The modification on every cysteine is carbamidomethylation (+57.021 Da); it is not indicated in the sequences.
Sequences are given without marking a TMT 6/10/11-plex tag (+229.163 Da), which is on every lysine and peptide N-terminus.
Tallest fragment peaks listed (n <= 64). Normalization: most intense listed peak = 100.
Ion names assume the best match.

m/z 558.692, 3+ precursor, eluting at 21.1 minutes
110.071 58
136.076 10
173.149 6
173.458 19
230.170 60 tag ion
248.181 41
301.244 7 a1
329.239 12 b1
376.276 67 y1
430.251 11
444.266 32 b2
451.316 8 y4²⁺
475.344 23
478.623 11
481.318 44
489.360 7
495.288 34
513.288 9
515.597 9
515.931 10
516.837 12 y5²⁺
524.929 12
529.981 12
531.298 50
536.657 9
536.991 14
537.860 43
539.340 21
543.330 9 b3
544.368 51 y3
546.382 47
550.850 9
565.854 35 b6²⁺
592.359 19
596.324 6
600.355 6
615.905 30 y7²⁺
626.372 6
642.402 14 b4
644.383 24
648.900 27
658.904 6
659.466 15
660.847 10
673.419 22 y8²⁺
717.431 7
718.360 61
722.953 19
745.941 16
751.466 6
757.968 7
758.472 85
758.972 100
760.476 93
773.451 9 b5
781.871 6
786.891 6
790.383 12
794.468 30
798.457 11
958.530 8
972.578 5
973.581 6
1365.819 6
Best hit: VDVVMKPAK
Confidence in the match: 0.99
Chemical formula: C68[13C]12H139N14[15N]3O18S
Monoisotopic mass: 1673.0518 Da
Bonds covered: 7 of 8
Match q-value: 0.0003
From protein: Matrix-remodeling-associated protein 5 (MXRA5, Q9NR99)
Residues: 2236-2244
Organism: Homo sapiens
Order not fixed by the main ion series: P7-A8

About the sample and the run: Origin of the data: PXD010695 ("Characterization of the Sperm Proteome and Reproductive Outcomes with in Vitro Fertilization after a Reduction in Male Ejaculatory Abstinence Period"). The sample was sourced from Homo sapiens. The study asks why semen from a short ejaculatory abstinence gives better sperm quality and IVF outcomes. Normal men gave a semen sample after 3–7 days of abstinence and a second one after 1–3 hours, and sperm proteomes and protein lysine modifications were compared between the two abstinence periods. The sample: material: sperm from semen; clinical group: normal. Enzyme used for proteolysis: trypsin. These are HCD spectra acquired on Orbitrap Fusion.